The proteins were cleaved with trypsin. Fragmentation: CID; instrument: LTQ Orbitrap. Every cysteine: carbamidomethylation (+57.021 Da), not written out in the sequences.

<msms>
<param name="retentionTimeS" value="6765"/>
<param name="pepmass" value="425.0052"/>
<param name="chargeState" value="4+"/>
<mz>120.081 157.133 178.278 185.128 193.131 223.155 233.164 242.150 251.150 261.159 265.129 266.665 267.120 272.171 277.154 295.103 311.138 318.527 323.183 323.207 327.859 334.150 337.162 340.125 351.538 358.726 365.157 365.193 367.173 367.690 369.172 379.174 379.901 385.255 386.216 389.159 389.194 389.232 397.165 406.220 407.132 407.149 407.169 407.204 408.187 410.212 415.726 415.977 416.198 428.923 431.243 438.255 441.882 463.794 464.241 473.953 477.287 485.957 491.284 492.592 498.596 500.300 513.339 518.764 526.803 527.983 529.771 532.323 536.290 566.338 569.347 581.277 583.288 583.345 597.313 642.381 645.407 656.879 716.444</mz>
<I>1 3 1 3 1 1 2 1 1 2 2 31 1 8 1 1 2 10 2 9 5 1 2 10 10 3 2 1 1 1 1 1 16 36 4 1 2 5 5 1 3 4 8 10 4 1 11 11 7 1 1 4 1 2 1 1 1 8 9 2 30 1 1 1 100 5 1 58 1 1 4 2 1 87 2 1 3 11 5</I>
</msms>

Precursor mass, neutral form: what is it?
In daltons, 1695.992, from (m/z − 1.00728) × 4.

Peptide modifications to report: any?
Nope.

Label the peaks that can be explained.
272.171 is y2 +RP; 385.255 is y3 +I; 193.131 is y3 2+; 532.323 is y4 +F; 266.665 is y4 2+; 645.407 is y5 +I; 323.207 is y5 2+; 716.444 is y6 +A; 358.726 is y6 2+; 463.794 is y8 2+ +PI; 485.957 is y13 3+; 242.150 is b2 +LQ; 386.216 is b7 2+; 491.284 is b9 2+ +PI; 327.859 is b9 3+; 526.803 is b10 2+ +A; 351.538 is b10 3+; 583.345 is b11 2+ +I; 389.232 is b11 3+; 656.879 is b12 2+ +F; 438.255 is b12 3+; 527.983 is b14 3+ +IR; 566.338 is precursor 3+; 157.133 is IA-CO internal; 185.128 is IA internal; 223.155 is HL-CO internal; 233.164 is IF-CO internal; 251.150 is HL internal; 261.159 is IF internal; 120.081 is imm F

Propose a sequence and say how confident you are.
1) LQAAHLHPIAIFIRP (0.99)

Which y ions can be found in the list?
y2, y3, y4, y5, y6, y8 and y13.

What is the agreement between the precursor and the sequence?
Referenced to the computed m/z of 425.0057, the error is -1.2 ppm.